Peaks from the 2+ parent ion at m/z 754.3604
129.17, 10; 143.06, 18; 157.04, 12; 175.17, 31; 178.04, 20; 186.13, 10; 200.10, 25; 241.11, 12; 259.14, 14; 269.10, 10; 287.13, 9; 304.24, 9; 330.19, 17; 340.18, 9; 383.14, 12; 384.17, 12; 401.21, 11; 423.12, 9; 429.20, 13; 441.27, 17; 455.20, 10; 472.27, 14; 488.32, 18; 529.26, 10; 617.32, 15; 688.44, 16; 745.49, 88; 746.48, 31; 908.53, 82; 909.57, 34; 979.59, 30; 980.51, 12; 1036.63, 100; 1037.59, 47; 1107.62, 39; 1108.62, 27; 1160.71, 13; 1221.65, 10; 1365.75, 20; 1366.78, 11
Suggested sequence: (+43.01)-VGSNAGAYGAEALER
Confidence: 85%
Modifications: carbamylation on the N-terminus; Elemental formula: C62H98N20O24; Cleavages seen: 12 of 14; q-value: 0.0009; Residues whose order the peaks leave open: Y8-G9, A12-L13
What each peak is: 175.17: y1 | 304.24: y2 | 488.32: y4 | 617.32: y5 | 688.44: y6 | 908.53: y8 | 979.59: y9 | 1036.63: y10 | 1107.62: y11 | 1221.65: y12 | 1365.75: y14 | 143.06: b1 | 200.10: b2 | 287.13: b3 | 401.21: b4 | 472.27: b5 | 529.26: b6 | 269.10: b3-H2O | 383.14: b4-H2O | 455.20: b5-NH3 | 259.14: a3 | 909.57: y8 isotope | 980.51: y9 isotope | 1037.59: y10 isotope | 1108.62: y11 isotope | 1366.78: y14 isotope

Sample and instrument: Proteins were digested with trypsin. Precursors were fragmented using HCD. Fragment m/z values are accurate only to about 0.5.